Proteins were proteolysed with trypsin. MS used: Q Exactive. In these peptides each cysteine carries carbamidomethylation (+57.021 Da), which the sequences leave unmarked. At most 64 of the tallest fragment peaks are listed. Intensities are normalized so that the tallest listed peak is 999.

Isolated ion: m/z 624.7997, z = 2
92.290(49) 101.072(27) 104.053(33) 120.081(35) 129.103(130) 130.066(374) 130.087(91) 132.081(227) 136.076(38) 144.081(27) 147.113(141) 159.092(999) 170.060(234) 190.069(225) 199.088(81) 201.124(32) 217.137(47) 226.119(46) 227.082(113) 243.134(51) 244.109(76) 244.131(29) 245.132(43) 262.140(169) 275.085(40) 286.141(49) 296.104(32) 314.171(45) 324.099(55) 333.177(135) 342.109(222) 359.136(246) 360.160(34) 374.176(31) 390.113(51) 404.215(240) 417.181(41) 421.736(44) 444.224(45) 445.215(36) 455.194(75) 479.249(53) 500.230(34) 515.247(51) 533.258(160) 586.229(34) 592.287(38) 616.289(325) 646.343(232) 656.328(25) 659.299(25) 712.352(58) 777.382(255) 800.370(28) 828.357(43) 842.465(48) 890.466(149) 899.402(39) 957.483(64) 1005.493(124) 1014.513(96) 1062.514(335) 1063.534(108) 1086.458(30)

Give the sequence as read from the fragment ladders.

The 2+ precursor ion, m/z 624.7997, has neutral mass 1247.585 Da.

Reading the y ions from the C-terminus, with water plus a proton (19.018) as the start:
y1 147.113: +128.095 = K
y2 262.140: +115.027 = D
y3 333.177: +71.037 = A
y4 404.215: +71.038 = A
y5 533.258: +129.043 = E
y6 646.343: +113.085 = L/I
y7 777.382: +131.039 = M
y8 890.466: +113.084 = L/I
y9 1005.493: +115.027 = D
y10 1062.514: +57.021 = G
Step from the last y ion to MH+: 186.08 = W

Take a proton (1.007) as the start and read the b series from the N-terminus:
b2 244.109: +243.102 = a gap that may be D + Q, or E + N, or G + W (this step gives no order)
b3 359.136: +115.027 = D

Match = WGDLMLEAADK, mass (calc.) = 1247.586 Da. Note that the steps do not separate L from I.

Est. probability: 0.99
Interpreted peaks: 104.053 = immonium M; 129.103 = y1-H2O; 130.087 = y1-NH3; 147.113 = y1; 159.092 = immonium W; 217.137 = int(LM-CO); 243.134 = int(LE); 244.109 = b2; 244.131 = y2-H2O; 245.132 = int(LM); 262.140 = y2; 286.141 = int(GDL); 314.171 = int(LEA); 333.177 = y3; 359.136 = b3; 360.160 = int(DLM); 374.176 = int(MLE); 404.215 = y4; 417.181 = int(GDLM); 445.215 = int(MLEA); 515.247 = y5-H2O; 533.258 = y5; 616.289 = p-NH3^2; 646.343 = y6; 777.382 = y7; 890.466 = y8; 1005.493 = y9; 1062.514 = y10